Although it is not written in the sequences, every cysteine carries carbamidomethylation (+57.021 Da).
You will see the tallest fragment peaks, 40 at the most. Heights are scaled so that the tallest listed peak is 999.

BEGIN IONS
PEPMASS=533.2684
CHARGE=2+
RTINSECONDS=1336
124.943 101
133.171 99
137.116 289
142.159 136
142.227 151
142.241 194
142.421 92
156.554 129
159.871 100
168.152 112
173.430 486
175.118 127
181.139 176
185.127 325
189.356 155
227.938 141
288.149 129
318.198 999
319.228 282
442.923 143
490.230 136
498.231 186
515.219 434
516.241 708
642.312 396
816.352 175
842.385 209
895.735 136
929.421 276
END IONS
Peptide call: K[Label:13C(6)15N(2)]SEAPSGESR[Label:13C(6)15N(4)]
Chance of being right: 85%
Modifications: a heavy SILAC label on K1 and a heavy SILAC label on R10
Intensity explained: 17%
Cleavages seen: 4 of 9
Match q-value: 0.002
Order not shown by the fragments: E3-A4, P5-S9
What each peak is:
185.127	y1
642.312	y6
842.385	y8
929.421	y9

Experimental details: Source species: Homo sapiens. Digestion enzyme: trypsin. The measurements used Orbitrap Fusion as the mass spectrometer and HCD for fragmentation.